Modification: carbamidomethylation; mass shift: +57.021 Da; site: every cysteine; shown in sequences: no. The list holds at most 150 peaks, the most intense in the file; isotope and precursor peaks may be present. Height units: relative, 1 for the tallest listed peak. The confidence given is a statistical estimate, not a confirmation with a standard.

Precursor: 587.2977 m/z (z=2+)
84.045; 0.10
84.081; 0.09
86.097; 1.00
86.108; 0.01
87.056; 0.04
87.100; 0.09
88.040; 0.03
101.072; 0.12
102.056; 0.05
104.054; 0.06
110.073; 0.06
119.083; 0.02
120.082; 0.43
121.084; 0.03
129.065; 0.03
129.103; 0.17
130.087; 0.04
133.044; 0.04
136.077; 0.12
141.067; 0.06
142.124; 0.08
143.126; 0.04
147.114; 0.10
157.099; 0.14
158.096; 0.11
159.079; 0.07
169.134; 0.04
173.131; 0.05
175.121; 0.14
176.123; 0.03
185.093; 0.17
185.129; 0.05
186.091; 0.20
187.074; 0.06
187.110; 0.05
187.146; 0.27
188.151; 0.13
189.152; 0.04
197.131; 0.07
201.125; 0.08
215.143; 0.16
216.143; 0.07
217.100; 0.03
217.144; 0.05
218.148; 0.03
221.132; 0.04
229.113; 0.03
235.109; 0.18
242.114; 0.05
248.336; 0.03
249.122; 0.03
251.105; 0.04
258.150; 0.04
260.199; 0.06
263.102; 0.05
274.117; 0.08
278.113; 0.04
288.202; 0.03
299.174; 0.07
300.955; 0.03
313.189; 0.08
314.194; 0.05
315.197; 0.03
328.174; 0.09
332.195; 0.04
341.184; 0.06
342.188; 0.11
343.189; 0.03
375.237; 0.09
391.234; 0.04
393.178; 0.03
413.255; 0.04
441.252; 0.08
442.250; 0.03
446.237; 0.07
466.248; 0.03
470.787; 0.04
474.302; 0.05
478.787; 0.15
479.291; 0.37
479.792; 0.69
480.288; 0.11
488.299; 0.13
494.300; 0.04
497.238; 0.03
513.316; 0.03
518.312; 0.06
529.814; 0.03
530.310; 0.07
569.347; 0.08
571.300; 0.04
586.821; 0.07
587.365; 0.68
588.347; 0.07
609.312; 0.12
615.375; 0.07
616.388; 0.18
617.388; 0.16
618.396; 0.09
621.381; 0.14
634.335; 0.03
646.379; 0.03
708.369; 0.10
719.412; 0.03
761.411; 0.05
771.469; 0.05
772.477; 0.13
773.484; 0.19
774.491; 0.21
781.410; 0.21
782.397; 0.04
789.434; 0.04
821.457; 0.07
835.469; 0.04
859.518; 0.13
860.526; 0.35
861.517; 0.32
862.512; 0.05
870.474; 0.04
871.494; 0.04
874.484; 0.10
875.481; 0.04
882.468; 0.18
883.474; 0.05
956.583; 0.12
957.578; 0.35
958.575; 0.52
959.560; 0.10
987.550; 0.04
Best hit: GSFTCFVSIR (prob. 0.90)
Formula: C52H80N14O15S
Theoretical neutral mass: 1172.5648 Da
Precursor mass error: +13.6 ppm
Intensity explained: 20%
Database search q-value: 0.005
Organism: Homo sapiens
Neutral mass: 1172.581 Da
Termini: one end was not made by the enzyme
Residues whose order the peaks leave open: G1-F3
Annotation:
imm L/I: 86.097
imm L/I iso1: 87.100
imm F: 120.082
imm F iso1: 121.084
imm C(cam): 133.044
y1-NH3: 158.096
y1: 175.121
y1 iso1: 176.123
b3-H2O: 274.117
y2: 288.202
y3: 375.237
b4: 393.178
y4: 474.302
y5: 621.381
y6: 781.410
y7: 882.468
y7 iso1: 883.474

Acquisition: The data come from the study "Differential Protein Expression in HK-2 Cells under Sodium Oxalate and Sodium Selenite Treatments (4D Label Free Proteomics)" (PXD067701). Sample species: Homo sapiens. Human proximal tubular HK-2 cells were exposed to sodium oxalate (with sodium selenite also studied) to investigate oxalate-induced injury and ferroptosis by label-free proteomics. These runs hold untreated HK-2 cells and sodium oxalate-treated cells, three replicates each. The sample: strain: HK-2; material: cells. Proteins were subjected to digestion with trypsin. Fragment spectra were generated by HCD and measured on Q Exactive.